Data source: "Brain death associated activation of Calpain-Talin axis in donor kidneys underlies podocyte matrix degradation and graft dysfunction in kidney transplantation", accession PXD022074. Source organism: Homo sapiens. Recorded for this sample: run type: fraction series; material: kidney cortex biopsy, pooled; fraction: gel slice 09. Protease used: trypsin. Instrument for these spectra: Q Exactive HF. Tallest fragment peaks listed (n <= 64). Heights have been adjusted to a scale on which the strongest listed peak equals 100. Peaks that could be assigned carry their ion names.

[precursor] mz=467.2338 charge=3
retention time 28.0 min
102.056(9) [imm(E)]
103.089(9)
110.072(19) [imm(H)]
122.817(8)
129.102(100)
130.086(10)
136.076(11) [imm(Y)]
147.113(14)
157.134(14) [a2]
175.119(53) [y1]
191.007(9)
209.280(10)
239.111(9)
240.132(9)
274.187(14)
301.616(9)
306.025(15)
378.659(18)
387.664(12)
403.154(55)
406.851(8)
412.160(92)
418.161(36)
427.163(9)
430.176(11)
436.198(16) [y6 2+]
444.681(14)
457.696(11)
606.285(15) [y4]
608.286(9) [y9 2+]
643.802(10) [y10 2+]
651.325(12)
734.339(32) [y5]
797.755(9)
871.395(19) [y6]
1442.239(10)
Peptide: LASEKHQHMYR
Est. probability: 99%
Modified residues: none; Elemental formula: C60H94N20O17S; Calculated mass: 1398.6827 Da; Backbone bonds with an ion: 6 of 10; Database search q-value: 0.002; Source protein: Carnitine O-palmitoyltransferase 1, liver isoform (CPT1A, P50416); Position in protein: 635-645; Neutral mass: 1398.680 Da